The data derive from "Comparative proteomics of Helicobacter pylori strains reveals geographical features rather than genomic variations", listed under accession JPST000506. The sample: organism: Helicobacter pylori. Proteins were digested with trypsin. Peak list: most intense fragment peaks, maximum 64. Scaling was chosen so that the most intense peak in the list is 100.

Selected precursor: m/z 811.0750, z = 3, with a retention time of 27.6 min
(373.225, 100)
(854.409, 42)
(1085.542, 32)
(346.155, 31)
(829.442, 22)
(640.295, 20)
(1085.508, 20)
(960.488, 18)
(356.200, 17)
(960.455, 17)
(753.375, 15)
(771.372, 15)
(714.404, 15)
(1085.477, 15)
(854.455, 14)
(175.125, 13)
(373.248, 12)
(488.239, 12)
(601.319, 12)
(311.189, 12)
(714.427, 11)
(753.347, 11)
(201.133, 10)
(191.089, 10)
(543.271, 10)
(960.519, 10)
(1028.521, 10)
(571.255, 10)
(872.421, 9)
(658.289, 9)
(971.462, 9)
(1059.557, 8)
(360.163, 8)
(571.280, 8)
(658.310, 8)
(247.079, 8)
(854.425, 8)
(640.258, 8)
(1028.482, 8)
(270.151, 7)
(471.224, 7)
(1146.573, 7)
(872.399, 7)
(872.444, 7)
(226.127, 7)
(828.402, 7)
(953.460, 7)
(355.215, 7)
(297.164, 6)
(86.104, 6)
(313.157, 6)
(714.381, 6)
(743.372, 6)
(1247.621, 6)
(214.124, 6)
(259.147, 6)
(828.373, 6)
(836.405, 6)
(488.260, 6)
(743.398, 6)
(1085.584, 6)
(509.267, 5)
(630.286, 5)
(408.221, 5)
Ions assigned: y1 175.125, y3 373.225, y4 488.239, y5 601.319, y6 714.404, y7 829.442, y8 960.488, y9 1059.557, y10 1146.573, y11 1247.621, b3 346.155, b5 571.255, b6 658.289, b7 771.372, b8 872.421, b9 971.462, b10 1028.521, b11 1085.542, b11²⁺ 543.271, y2-NH3 259.147, y3-H2O 355.215, y3-NH3 356.200, y4-NH3 471.224, b2-H2O 191.089, b6-H2O 640.295, b7-H2O 753.375, b8-H2O 854.409, b9-H2O 953.460, a7 743.372, internal MDI 360.163
Rank 1: [Gln->pyro-Glu]-QPHPQSLTVGGVTSVMDILDPTR (99%)
Modified residues: cyclisation to pyroglutamate on the N-terminus
Formula: C105H171N29O35S
Theoretical neutral mass: 2430.2213 Da
Backbone bonds with an ion: 18 of 22
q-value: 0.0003